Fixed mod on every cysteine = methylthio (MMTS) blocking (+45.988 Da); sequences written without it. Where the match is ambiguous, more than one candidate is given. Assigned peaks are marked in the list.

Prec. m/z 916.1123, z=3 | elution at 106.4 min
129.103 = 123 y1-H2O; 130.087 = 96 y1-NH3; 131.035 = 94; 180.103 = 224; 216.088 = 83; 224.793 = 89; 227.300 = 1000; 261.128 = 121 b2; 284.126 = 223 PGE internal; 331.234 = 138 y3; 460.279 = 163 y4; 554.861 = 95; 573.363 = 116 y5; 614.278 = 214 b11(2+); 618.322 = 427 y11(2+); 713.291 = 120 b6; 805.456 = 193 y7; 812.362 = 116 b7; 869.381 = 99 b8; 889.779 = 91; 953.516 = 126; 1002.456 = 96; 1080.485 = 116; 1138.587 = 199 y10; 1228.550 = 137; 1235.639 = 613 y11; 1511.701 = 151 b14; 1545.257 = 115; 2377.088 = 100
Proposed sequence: LM[+15.9949]EGEHVGPFNLGNPGEFTMLELAK [0.90]
PTMs: oxidation on M2
Formula: C122H188N30O38S2
Calculated monoisotopic mass: 2745.3142 Da
Explained intensity: 57%
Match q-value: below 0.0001
Observed mass: 2745.315 Da

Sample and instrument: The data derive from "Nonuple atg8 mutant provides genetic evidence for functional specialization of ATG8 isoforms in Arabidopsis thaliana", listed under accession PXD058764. Biological source: Arabidopsis thaliana. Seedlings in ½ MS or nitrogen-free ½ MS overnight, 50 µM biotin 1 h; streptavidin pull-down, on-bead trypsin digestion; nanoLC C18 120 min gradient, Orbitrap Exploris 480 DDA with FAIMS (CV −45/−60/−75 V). Sample details: strain: Col-0; material: seedlings, 7-day-old; extract: streptavidin pull-down of biotinylated proteins, on-bead trypsin digest. The digest was prepared with trypsin. Acquisition: HCD on Orbitrap Exploris 480.